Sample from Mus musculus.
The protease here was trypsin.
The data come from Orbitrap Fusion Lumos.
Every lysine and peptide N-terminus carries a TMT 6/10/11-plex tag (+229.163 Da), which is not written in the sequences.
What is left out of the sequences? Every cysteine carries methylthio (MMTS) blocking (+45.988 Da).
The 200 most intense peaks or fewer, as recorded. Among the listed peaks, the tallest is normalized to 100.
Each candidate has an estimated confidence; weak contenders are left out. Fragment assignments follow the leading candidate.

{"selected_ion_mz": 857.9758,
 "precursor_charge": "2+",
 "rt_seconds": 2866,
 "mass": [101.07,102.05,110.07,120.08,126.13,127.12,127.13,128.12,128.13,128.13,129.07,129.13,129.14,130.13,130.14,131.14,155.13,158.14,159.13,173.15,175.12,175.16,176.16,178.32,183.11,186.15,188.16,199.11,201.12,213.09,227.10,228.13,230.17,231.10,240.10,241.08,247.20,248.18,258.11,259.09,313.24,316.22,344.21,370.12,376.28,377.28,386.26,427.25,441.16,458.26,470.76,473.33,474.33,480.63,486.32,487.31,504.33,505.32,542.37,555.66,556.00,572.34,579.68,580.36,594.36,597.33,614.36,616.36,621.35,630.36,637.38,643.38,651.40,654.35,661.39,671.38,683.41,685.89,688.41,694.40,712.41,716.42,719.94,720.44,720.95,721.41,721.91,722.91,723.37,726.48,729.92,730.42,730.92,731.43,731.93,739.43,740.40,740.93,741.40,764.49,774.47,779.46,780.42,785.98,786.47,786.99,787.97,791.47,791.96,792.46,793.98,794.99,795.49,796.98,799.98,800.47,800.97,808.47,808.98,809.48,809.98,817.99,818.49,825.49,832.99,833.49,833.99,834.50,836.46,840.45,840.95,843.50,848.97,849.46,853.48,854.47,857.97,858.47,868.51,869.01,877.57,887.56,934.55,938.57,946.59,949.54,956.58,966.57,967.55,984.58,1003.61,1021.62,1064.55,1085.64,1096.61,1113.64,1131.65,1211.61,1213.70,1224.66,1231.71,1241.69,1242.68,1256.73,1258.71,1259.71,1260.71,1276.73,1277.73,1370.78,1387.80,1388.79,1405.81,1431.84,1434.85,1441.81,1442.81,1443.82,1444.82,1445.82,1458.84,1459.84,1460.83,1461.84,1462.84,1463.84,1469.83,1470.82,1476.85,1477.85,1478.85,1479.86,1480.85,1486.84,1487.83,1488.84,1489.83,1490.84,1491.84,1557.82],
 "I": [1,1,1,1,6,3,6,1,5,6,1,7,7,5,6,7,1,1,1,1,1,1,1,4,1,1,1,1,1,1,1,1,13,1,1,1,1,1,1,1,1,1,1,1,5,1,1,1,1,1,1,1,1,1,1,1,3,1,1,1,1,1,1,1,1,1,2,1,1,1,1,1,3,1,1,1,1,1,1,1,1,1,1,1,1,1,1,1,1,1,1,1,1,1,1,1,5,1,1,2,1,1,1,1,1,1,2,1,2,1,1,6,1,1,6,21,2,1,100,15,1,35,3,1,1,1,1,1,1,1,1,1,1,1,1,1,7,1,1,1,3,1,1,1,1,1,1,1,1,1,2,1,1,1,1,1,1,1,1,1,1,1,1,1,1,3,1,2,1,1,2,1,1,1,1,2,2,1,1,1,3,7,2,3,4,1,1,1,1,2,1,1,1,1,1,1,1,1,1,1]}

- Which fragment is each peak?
  376.28 = y1 +K, 504.33 = y2 +Q, 651.40 = y3 +F, 764.49 = y4 +L, 877.57 = y5 +L, 344.21 = b1 +N, 458.26 = b2 +N, 614.36 = b3 +R, 671.38 = b4 +G, 1064.55 = b7 +S(ph)LL, 1211.61 = b8 +F, 486.32 = y2-18, 487.31 = y2-17, 946.59 = y6-98, 1003.61 = y7-98, 580.36 = y8-98^2+, 637.38 = y9-98^2+, 597.33 = b3-17, 654.35 = b4-17, 740.40 = b5-98, 853.48 = b6-98, 427.25 = b6-98^2+, 966.57 = b7-98, 1113.64 = b8-98, 1241.69 = b9-98, 621.35 = b9-98^2+, 316.22 = a1, 643.38 = a4, 808.98 = p-98^2+, 848.97 = p-18^2+, 849.46 = p-17^2+, 857.97 = p^2+, 101.07 = imm Q, 120.08 = imm F, 230.17 = intact tag, 126.13 = reporter, 127.12 = reporter, 127.13 = reporter, 128.12 = reporter, 128.13 = reporter, 128.13 = reporter, 129.13 = reporter, 129.14 = reporter, 130.13 = reporter, 130.14 = reporter, 131.14 = reporter, 377.28 = y1 isotope, 741.40 = b5-98 isotope, 809.48 = p-98^2+ isotope, 809.98 = p-98^2+ 2nd isotope, 858.47 = p^2+ isotope

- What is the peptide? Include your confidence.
  #1 NNRGS(ph)LLFQK, probability 0.99